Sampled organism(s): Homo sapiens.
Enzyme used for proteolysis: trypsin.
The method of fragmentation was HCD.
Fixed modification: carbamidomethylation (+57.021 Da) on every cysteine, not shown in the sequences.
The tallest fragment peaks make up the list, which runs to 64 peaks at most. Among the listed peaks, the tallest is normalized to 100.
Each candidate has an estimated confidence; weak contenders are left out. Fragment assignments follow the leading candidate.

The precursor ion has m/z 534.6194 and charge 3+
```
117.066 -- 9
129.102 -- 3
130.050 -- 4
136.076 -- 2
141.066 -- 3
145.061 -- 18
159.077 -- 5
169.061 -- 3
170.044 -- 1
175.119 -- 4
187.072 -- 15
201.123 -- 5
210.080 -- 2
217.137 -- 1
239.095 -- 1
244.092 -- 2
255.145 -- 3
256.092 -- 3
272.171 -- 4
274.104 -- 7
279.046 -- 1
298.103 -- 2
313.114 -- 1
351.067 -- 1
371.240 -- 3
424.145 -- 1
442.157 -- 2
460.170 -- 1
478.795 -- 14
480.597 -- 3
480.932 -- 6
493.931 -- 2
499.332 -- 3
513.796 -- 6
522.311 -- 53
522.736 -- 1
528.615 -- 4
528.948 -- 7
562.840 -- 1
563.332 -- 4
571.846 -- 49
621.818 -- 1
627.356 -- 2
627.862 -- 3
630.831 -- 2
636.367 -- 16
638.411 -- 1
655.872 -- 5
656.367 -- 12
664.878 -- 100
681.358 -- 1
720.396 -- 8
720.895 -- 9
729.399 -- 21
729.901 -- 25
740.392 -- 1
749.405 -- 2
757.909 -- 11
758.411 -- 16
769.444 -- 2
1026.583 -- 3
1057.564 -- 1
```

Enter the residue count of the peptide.
The peptide has 15 residues.

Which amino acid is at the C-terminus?
R = arginine.

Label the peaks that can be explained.
- y1, 175.119
- y2, 272.171
- y3, 371.240
- y4, 499.332
- y8^2, 478.795
- y9^2, 522.311
- y10^2, 571.846
- y11^2, 636.367
- y12^2, 664.878
- y13^2, 729.399
- y14^2, 757.909
- b2, 145.061
- b3, 274.104
- b5, 460.170
- y2-NH3, 255.145
- y5-NH3, 638.411
- y6-NH3, 769.444
- y9-NH3, 1026.583
- y9-NH3^2, 513.796
- y10-H2O^2, 562.840
- y10-NH3^2, 563.332
- y11-H2O^2, 627.356
- y12-H2O^2, 655.872
- y12-NH3^2, 656.367
- y13-H2O^2, 720.396
- b3-H2O, 256.092
- b4-H2O, 313.114
- b5-H2O, 442.157
- a2, 117.066
- precursor-H2O^3, 528.615
- precursor-NH3^3, 528.948
- internal GE-CO, 159.077
- internal GE-H2O, 169.061
- internal GE, 187.072
- internal GEG, 244.092
- y11-H2O^2 13C, 627.862
- y13-H2O^2 13C, 720.895
- y13^2 13C, 729.901
- y14^2 13C, 758.411

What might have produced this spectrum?
1) SGEGEVSGLMRKVPR | firm